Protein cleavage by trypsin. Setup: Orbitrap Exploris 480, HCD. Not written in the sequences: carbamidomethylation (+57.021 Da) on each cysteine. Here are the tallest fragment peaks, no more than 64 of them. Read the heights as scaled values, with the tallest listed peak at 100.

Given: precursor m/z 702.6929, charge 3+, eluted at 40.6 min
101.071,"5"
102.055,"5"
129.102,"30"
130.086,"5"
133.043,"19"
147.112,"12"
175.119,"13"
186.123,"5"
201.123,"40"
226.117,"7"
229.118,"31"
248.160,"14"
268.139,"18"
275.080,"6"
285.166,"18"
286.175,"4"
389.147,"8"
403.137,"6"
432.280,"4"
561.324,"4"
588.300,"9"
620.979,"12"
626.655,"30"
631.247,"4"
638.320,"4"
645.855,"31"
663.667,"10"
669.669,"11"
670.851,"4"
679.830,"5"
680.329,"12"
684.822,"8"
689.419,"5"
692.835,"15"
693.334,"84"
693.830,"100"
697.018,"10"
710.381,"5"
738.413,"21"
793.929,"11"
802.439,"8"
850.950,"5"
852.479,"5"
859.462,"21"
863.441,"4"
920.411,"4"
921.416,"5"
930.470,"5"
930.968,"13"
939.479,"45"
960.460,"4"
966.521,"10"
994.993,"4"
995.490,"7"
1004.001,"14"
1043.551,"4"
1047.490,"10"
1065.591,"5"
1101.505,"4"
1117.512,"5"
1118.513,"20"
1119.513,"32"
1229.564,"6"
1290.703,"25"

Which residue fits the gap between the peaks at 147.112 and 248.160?
Gap: 101.048 | Match: threonine (T) | Residue mass: 101.048

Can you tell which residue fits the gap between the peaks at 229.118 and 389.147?
The peaks are 160.029 apart, matching cysteine (C) with carbamidomethylation with residue mass 160.031.

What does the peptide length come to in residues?
It contains 18 residues.

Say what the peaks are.
mz,ion
939.479,y(16)++
201.123,a(2)
645.855,y(11)++
229.118,b(2)
129.102,y(1)-H2O
626.655,y(16)+++
1290.703,y(11)
738.413,y(13)++
859.462,y(15)++
133.043,imm(C(cam))
1004.001,y(17)++
248.160,y(2)
930.968,y(16)-NH3++
147.112,y(1)
669.669,y(17)+++
793.929,y(14)-NH3++
697.018,prec-NH3+++
966.521,y(8)
802.439,y(14)++
389.147,b(3)
226.117,int(PQ)
995.490,y(17)-NH3++
403.137,int(CNQ)
275.080,int(CN)
130.086,y(1)-NH3
852.479,y(7)
930.470,y(16)-H2O++
850.950,y(15)-NH3++
1065.591,y(9)
102.055,imm(E)
101.071,imm(Q)
689.419,y(6)
186.123,int(GK)
286.175,int(AIT)
561.324,y(5)
994.993,y(17)-H2O++
432.280,y(4)
631.247,b(5)

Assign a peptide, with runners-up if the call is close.
1. VECNQGKPQVNYKEAITK | 0.99